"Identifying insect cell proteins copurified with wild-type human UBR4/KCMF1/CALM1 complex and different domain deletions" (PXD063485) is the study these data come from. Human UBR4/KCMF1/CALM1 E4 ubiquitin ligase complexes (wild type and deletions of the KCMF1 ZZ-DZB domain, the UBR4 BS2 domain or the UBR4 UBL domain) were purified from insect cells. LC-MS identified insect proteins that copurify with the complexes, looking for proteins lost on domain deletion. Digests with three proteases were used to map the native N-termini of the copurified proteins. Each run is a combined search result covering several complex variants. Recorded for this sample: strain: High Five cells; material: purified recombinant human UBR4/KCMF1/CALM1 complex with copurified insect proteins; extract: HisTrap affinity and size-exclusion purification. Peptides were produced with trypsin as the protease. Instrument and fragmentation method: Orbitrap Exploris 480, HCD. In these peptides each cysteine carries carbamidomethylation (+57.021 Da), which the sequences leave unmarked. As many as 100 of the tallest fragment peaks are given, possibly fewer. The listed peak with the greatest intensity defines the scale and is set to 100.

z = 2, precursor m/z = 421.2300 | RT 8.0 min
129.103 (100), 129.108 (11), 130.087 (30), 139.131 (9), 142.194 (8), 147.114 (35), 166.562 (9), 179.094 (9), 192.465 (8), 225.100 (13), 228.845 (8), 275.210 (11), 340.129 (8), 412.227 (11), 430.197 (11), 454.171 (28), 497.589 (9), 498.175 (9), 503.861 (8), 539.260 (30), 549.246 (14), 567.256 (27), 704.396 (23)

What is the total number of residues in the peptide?
Peptide length = 7 residues.

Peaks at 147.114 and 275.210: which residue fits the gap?
The interval measures 128.096 and matches lysine (K), residue mass 128.095.

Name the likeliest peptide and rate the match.
HSDNIKK
Estimated probability: 0.99
Could also be: none

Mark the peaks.
129.103 → y1-H2O
147.114 → y1
539.260 → a5
130.087 → y1-NH3
454.171 → b4
567.256 → b5
704.396 → y6
549.246 → b5-H2O
225.100 → b2
275.210 → y2
430.197 → SDNI internal
412.227 → precursor-H2O++
340.129 → b3

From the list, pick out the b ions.
b2, b3, b4 and b5.